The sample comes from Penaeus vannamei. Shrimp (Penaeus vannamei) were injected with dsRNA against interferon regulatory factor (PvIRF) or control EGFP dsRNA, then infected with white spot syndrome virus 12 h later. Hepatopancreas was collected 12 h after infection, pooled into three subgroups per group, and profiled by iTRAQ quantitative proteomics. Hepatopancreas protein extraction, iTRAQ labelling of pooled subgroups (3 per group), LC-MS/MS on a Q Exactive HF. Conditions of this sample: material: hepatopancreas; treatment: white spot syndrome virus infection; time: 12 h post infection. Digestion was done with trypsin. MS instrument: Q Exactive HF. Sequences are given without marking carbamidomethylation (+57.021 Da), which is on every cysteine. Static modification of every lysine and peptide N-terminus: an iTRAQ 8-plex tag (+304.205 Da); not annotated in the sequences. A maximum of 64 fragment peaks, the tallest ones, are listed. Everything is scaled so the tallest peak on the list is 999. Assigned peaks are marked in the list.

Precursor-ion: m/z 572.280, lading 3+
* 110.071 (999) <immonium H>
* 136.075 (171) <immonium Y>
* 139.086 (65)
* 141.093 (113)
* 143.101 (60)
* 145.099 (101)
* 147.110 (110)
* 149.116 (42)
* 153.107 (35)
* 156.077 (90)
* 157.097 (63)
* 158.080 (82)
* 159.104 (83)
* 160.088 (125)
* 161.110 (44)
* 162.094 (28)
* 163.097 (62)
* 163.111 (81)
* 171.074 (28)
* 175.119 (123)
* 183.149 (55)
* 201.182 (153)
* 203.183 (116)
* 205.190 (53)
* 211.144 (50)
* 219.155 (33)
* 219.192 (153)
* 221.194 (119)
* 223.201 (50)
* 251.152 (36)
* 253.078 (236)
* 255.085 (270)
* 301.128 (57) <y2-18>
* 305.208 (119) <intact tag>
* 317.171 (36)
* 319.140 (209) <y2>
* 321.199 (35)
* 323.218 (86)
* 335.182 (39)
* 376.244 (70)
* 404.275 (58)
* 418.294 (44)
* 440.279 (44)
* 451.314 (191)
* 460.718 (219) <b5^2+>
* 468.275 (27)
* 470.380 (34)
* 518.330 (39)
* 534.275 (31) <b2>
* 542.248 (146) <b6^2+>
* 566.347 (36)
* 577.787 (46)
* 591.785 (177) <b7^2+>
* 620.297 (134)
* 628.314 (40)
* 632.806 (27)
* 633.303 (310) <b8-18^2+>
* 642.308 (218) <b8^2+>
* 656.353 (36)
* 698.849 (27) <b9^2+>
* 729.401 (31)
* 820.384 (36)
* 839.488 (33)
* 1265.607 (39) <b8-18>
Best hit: NDRDDYVTIHY
Certainty: almost certain
Molecular formula: C68[13C]7H111N20[15N]O25
Calculated monoisotopic mass: 1713.8265 Da
Intensity explained: 42%
Cleavages seen: 6 of 10
Protein: Metalloendopeptidase (C7M84_020532, A0A3R7QAF3)
Protein positions: 166-176
Precursor neutral mass: 1713.818 Da
Peptide ends: one end was not made by the enzyme
Stretches of unproven order: N1-D2, R3-D5, H10-Y11